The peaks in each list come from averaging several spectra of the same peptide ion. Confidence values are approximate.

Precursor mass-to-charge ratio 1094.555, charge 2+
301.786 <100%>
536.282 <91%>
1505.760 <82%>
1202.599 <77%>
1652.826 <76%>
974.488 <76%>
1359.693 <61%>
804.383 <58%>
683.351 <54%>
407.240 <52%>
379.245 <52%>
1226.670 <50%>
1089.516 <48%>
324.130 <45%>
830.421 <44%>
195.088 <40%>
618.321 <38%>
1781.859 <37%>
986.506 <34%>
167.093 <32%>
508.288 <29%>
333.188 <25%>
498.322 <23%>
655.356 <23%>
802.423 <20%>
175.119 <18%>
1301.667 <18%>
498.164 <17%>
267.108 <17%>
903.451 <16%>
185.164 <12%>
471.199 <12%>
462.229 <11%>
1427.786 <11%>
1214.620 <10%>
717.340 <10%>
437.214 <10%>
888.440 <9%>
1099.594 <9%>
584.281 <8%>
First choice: VIGHEFFGVIDAVGEGVESAR (confidence 99%)
Modifications: none
Elemental formula: C98H150N26O31
Explained intensity: 80%
Cleavages seen: 14 of 20
From protein: Starvation-sensing protein RspB (rspB, P38105)
Protein positions: 56-76
Species: Escherichia coli
Residues whose order the peaks leave open: V1-H4, G14-E15, G16-V17, S19-A20
Ions assigned: 175.119 [y1], 333.188 [y3], 462.229 [y4], 618.321 [y6], 804.383 [y8], 903.451 [y9], 974.488 [y10], 1089.516 [y11], 1202.599 [y12], 1301.667 [y13], 1505.760 [y15], 1652.826 [y16], 1781.859 [y17], 407.240 [b4], 536.282 [b5], 683.351 [b6], 830.421 [b7], 986.506 [b9], 1099.594 [b10], 1214.620 [b11], 185.164 [a2], 379.245 [a4], 508.288 [a5], 655.356 [a6], 802.423 [a7], 167.093 [int GH-CO], 195.088 [int GH], 267.108 [int HE], 324.130 [int GHE], 437.214 [int IGHE], 471.199 [int GHEF]

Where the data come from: Origin (species): Escherichia coli. The fragmentation method was HCD.